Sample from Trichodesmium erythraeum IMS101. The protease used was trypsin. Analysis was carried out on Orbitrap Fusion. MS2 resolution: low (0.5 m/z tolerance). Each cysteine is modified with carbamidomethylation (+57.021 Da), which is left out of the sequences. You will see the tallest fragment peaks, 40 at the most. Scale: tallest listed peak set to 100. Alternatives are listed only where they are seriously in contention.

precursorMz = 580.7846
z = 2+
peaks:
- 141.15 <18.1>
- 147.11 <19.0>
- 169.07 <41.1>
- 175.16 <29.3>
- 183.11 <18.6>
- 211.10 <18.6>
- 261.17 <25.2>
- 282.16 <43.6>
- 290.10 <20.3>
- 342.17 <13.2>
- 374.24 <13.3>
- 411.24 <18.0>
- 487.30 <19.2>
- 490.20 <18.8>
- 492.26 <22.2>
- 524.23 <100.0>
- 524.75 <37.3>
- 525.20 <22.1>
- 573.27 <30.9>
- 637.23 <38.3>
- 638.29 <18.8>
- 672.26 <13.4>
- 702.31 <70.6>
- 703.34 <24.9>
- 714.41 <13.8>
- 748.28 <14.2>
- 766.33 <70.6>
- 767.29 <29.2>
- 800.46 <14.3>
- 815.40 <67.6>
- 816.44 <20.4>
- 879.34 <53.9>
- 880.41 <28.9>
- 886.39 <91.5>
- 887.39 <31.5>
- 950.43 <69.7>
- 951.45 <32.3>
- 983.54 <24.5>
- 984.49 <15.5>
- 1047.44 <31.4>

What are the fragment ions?
- b5 or y9²⁺, 524.23
- y6, 766.33
- y8, 950.43
- y7, 879.34
- b3, 282.16
- y5, 637.23
- y8 iso1, 951.45
- y9, 1047.44
- y1, 175.16
- y6 iso1, 767.29
- y7 iso1, 880.41
- y2, 290.10
- y5 iso1, 638.29
- y4, 490.20
- a2, 183.11
- b2, 211.10
- y6-H2O, 748.28
- a7, 714.41

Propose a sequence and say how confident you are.
LPAIEM(+15.99)AEDR (99%)